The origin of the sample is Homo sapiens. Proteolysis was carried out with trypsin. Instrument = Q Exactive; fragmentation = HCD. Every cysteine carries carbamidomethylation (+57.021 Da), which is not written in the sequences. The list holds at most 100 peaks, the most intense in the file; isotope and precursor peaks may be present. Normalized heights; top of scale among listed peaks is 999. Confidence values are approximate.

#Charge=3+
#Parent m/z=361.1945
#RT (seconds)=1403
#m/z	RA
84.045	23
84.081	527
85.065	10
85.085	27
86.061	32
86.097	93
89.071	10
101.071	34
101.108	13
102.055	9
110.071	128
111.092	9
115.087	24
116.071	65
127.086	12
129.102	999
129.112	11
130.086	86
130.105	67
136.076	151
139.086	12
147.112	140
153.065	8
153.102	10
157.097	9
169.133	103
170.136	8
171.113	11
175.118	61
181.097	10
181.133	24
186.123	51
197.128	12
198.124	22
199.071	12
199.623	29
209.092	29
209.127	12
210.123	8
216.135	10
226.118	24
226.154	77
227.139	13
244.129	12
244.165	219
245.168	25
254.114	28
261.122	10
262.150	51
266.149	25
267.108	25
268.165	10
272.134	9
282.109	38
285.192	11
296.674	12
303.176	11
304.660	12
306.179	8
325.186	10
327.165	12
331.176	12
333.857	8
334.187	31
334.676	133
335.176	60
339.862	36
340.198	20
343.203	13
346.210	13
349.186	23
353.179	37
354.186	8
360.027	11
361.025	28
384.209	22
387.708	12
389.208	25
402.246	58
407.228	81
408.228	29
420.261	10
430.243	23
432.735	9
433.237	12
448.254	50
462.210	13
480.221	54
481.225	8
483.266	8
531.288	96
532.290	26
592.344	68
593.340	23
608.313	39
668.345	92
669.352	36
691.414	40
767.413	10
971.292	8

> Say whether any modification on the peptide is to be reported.
Yes, the peptide has oxidation on M1.

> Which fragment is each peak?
{"147.112": "y_1 +K", "244.165": "y_2 +P", "407.228": "y_3 +Y", "268.165": "y_4++ +K", "592.344": "y_5 +G", "296.674": "y_5++", "691.414": "y_6 +V", "346.210": "y_6++", "129.102": "y_1-H2O", "130.086": "y_1-NH3", "226.154": "y_2-H2O", "227.139": "y_2-NH3", "199.071": "b_2-CH4SO", "327.165": "b_3-CH4SO", "339.862": "parent-CH4SO+++", "84.081": "K-NH3 immonium", "101.108": "K immonium", "136.076": "Y immonium", "85.085": "K-NH3 immonium M+1", "130.105": "y_1-H2O M+1", "245.168": "y_2 M+1", "340.198": "parent-CH4SO+++ M+1", "408.228": "y_3 M+1"}

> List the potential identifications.
M(+15.99)DKVGKYPK, probability 99%
Another precursor seems to contribute: SKPVHELNR (3+, m/z 360.54): y_1 175.118, b_2 216.135, y_3 402.246, y_4 531.288, y_5 668.345, y_6 767.413